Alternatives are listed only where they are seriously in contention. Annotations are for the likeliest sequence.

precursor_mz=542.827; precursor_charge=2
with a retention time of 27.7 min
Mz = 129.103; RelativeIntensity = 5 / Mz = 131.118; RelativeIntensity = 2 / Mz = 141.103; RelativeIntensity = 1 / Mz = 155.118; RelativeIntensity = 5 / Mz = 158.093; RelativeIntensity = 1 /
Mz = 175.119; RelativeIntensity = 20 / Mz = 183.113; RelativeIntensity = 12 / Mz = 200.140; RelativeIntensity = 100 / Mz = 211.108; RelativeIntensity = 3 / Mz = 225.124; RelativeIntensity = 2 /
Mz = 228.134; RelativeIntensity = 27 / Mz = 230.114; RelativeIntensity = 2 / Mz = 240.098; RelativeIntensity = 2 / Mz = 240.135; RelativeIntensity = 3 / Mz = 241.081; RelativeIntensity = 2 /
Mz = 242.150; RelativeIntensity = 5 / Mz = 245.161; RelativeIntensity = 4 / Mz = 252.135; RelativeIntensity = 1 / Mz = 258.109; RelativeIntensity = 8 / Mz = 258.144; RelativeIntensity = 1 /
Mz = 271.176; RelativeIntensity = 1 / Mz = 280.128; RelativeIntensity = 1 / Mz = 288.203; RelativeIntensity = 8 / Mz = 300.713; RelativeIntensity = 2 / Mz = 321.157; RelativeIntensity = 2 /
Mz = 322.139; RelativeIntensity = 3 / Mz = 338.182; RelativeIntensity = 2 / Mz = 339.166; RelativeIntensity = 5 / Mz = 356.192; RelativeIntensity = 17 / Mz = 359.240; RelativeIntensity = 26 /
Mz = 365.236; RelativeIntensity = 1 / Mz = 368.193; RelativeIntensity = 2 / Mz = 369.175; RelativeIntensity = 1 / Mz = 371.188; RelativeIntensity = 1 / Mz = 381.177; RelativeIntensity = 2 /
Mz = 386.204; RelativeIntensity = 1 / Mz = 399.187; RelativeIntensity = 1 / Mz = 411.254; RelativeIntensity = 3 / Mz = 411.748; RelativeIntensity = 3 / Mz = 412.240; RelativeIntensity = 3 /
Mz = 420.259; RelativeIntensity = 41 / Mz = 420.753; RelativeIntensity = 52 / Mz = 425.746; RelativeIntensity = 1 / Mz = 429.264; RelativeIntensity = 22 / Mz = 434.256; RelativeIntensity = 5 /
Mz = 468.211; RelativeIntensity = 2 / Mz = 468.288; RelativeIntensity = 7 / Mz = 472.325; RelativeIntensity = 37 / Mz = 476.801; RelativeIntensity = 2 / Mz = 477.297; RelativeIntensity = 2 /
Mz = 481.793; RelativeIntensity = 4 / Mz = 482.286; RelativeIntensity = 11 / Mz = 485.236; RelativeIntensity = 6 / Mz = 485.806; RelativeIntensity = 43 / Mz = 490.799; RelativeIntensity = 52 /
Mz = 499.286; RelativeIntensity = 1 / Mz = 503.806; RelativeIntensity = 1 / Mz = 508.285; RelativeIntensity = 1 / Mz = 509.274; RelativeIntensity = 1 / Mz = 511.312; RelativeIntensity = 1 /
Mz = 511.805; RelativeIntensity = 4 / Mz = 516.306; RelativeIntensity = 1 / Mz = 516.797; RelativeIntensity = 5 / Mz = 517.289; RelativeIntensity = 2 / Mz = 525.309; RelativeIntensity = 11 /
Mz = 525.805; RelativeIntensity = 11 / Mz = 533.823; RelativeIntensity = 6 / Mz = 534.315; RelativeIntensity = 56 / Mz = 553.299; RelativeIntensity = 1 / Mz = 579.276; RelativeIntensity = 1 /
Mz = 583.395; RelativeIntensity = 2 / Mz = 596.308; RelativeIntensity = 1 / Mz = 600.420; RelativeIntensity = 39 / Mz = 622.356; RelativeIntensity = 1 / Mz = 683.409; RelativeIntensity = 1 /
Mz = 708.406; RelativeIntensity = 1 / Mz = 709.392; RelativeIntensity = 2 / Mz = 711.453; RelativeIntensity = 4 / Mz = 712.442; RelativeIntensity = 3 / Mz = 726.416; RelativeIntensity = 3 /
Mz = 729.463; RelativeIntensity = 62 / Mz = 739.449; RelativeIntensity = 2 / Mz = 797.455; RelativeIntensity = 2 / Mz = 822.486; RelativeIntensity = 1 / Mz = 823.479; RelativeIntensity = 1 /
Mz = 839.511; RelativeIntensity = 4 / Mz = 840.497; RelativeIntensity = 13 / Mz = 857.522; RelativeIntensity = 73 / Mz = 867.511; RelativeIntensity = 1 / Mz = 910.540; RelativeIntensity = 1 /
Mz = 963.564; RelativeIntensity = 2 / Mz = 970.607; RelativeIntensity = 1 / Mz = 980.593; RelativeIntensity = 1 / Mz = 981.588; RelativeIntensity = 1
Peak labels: 158.093 [y1-NH3] | 175.119 [y1] | 200.140 [a2] | 211.108 [b2-NH3] | 228.134 [b2] | 230.114 [internal-QE-CO] | 240.098 [internal-QE-H2O] | 240.135 [internal-EK-H2O] | 242.150 [internal-LQ] | 258.109 [internal-QE] | 258.144 [internal-EK] | 271.176 [y2-NH3] | 288.203 [y2] | 300.713 [y5(2+)] | 338.182 [b3-H2O] | 339.166 [b3-NH3] | 356.192 [b3] | 359.240 [y3] | 365.236 [y6(2+)] | 368.193 [internal-QEK-H2O] | 386.204 [internal-QEK] | 420.259 [y7-H2O(2+)] | 420.753 [y7-NH3(2+)] | 429.264 [y7(2+)] | 468.211 [b4-NH3] | 472.325 [y4] | 476.801 [y8-H2O(2+)] | 477.297 [y8-NH3(2+)] | 485.236 [b4] | 485.806 [y8(2+)] | 499.286 [internal-LQEK] | 533.823 [prec-H2O(2+)] | 534.315 [prec-NH3(2+)] | 583.395 [y5-NH3] | 596.308 [b5-NH3] | 600.420 [y5] | 708.406 [b6-H2O] | 709.392 [b6-NH3] | 711.453 [y6-H2O] | 712.442 [y6-NH3] | 726.416 [b6] | 729.463 [y6] | 797.455 [b7] | 839.511 [y7-H2O] | 840.497 [y7-NH3] | 857.522 [y7] | 910.540 [b8] | 970.607 [y8]
Peptide call: NLQEKLALR
How sure: 99%
PTMs: none; Chemical formula: C47H85N15O14; Explained intensity: 80%; Cleavages seen: 8 of 8; Observed mass: 1083.639 Da; Residues the ladder does not order: none

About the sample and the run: Recorded for this sample: run type: standard. Peptide fragmentation: HCD. The sample consists of synthetic peptides.